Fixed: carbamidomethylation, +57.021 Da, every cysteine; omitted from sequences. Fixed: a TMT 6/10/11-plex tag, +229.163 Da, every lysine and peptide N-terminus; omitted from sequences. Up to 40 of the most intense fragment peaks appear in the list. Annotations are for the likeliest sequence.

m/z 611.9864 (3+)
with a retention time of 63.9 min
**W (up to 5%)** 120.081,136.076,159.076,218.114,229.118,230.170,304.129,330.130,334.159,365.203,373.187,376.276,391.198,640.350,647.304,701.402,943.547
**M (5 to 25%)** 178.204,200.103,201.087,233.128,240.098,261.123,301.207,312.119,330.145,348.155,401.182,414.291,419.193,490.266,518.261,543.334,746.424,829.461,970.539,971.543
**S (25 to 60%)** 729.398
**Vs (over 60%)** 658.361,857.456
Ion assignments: 218.114 y2; 301.207 b1; 414.291 b2; 543.334 b3; 658.361 b4; 729.398 b5; 857.456 b6; 970.539 b7; 200.103 y2-H2O; 201.087 y2-NH3; 330.130 y3-NH3; 640.350 b4-H2O; 701.402 a5; 829.461 a6; 159.076 internal SA; 229.118 internal VE; 233.128 internal PY-CO; 261.123 internal PY; 330.145 internal PYS-H2O; 348.155 internal PYS; 419.193 internal PYSA; 518.261 internal PYSAV; 647.304 internal PYSAVE; 136.076 imm(Y); 230.170 cleaved tag; 971.543 b7+i
Sequence: ALEDAQIPYSAVEQA 99%
PTMs: only the fixed ones
Elemental formula: C78[13C]4H129N18[15N]O28
Matched intensity: 84%
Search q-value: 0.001
Protein: Sterol carrier protein 2 (Scp2, P32020)
Position in protein: 46-60
Precursor neutral mass: 1832.937 Da
Residues the ladder does not order: P8-E13, Q14-A15

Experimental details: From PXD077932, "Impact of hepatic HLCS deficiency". Species of origin: Mus musculus. Experimental condition: run type: fraction series; material: liver; genotype: Hlcs floxed; time: 24 h fasted; tmt mix: eGFP-injected control and iCre-injected Hlcs liver knockout; fraction: 20. The digestion used trypsin. Spectra were acquired by HCD fragmentation; the instrument was Orbitrap Fusion Lumos.